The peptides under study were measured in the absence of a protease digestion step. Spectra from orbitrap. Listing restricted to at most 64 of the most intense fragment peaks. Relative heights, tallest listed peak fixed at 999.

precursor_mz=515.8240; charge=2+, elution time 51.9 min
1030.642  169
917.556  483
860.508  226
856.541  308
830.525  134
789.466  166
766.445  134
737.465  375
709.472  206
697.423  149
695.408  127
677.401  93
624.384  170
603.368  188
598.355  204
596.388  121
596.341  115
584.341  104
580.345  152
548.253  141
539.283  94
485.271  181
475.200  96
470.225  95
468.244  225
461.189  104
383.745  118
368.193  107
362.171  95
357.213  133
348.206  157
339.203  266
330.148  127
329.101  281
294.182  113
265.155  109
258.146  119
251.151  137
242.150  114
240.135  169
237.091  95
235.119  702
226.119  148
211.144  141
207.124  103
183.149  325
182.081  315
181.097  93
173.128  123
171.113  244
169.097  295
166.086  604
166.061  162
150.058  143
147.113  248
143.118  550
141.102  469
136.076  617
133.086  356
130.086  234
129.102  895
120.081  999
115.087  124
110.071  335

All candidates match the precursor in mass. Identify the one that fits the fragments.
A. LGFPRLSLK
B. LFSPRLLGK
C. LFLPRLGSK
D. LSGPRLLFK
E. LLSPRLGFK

D, LSGPRLLFK. Match counts for b and y ions: 3 for A, 2 for B, 2 for C, 7 for D and 4 for E.

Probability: 99%
Ions assigned: 120.081 = Imm-F; 129.102 = y_1-H2O; 130.086 = y_1-NH3; 147.113 = y_1; 173.128 = a_2; 240.135 = b_3-H2O; 258.146 = b_3; 294.182 = y_2; 596.388 = a_6; 624.384 = b_6; 709.472 = a_7; 737.465 = b_7; 830.525 = y_7; 917.556 = y_8; 1030.642 = precursor